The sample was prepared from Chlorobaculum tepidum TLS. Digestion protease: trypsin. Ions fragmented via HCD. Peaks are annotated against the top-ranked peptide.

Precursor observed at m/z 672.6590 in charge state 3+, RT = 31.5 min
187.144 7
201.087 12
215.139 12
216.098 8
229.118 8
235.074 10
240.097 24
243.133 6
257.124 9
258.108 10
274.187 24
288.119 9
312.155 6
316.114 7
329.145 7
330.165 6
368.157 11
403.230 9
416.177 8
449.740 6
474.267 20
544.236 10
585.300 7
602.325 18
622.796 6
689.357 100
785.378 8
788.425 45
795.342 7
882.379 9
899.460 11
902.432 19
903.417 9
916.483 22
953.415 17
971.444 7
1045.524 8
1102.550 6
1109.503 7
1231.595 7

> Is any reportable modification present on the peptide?
No modification to report.

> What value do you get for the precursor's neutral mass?
2014.955 Da, which is the difference m/z − 1.00728 multiplied by 3.

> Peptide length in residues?
Residues: 18.

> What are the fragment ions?
274.187 is y2, 403.230 is y3, 474.267 is y4, 602.325 is y5, 689.357 is y6, 788.425 is y7, 916.483 is y8, 1045.524 is y9, 1231.595 is y11, 288.119 is b3, 416.177 is b4, 544.236 is b5, 785.378 is b7, 971.444 is b9, 585.300 is y5-NH3, 899.460 is y8-NH3, 449.740 is y8-H2O(2+), 201.087 is int AE, 216.098 is int SQ, 229.118 is int LD, 240.097 is int EQ-H2O, 257.124 is int QQ, 258.108 is int EQ, 316.114 is int DAE, 329.145 is int AEQ

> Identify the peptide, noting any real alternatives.
SAEQQQLDAEQVSQAEVR, probability 99%

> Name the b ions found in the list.
b3, b4, b5, b7 and b9.